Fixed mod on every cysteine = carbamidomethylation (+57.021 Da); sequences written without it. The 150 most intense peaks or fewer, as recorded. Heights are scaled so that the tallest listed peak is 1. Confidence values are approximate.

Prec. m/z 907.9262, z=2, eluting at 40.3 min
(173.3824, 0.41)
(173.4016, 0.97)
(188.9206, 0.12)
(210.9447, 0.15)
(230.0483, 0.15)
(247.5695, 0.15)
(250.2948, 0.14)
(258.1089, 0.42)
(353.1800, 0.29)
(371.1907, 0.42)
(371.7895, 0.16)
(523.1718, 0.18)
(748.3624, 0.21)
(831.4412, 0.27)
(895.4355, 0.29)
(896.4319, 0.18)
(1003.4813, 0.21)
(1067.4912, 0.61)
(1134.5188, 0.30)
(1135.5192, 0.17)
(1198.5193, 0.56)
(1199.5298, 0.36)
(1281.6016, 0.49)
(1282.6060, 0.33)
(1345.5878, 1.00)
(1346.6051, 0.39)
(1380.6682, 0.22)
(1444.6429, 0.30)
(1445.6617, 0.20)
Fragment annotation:
895.4355  y7
1198.5193  y10 +MGD
1345.5878  y11 +F
1444.6429  y12 +V
258.1089  b2 +EQ
371.1907  b3 +I
748.3624  b6 +VFM
1067.4912  b9 +GDF
1003.4813  y9-CH4SO
1134.5188  y10-CH4SO
353.1800  b3-H2O
896.4319  y7 M+1
1135.5192  y10-CH4SO M+1
1199.5298  y10 M+1
Top hit: EQIVFMGDFPLM[Oxidation]TDR
Conf.: confident
Theoretical neutral mass: 1813.8379 Da
Precursor mass error: -0.0 ppm
Intensity explained: 55%
Backbone bonds with an ion: 7 of 14
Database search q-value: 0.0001
Species: Ferrimicrobium acidiphilum
Stretches of unproven order: E1-Q2, G7-D8, P10-R15

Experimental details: Sample: Ferrimicrobium acidiphilum DSM 19497. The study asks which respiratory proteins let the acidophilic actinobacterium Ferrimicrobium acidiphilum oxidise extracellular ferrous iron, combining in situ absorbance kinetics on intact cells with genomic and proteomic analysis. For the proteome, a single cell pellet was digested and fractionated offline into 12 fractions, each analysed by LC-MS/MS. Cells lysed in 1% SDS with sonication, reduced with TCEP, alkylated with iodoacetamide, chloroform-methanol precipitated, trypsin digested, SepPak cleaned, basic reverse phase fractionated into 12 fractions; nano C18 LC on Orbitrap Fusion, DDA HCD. The sample: run type: fraction series; strain: DSM 19497; material: cells; fraction: basic reverse phase fraction 11. Protease: trypsin. The peptide ions were fragmented by HCD; the mass spectrometer was Orbitrap Fusion.